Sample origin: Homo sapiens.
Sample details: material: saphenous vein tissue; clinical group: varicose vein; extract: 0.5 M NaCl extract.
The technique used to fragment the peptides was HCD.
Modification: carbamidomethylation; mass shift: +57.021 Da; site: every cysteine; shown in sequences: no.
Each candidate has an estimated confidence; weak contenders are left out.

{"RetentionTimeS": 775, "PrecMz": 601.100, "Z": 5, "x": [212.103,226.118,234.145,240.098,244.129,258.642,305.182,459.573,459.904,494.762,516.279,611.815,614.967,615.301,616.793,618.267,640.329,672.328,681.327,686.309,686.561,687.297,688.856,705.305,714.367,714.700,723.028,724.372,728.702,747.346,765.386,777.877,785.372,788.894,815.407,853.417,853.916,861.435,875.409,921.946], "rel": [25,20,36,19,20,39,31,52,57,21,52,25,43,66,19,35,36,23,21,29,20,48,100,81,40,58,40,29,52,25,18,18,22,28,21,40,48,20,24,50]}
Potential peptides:
#1 (+43.01)-STDKGESLGIKHEEAPGHRPTTNPNASK | 65%
#2 STDKGESLGIK(+43.01)HEEAPGHRPTTNPNASK | 20%
Positional isomers that this scan does not fully resolve.
Protein: Cysteine and glycine-rich protein 1 (CSRP1, P21291)
Residues: 81-108
Protein's organism: Homo sapiens
Interpreted peaks for the first candidate: {"688.856": "y13++", "615.301": "y17+++ isotope", "714.700": "y20+++ isotope", "459.904": "y13+++ isotope", "459.573": "y13+++", "516.279": "y5", "921.946": "y17++", "853.916": "y16++ isotope", "614.967": "y17+++", "853.417": "y16++", "714.367": "y20+++", "258.642": "y5++", "640.329": "y12++", "234.145": "y2", "305.182": "y3", "724.372": "y14++", "788.894": "y15++", "212.103": "internal NP", "611.815": "y11++", "226.118": "internal APG", "244.129": "internal DK", "777.877": "b14++"}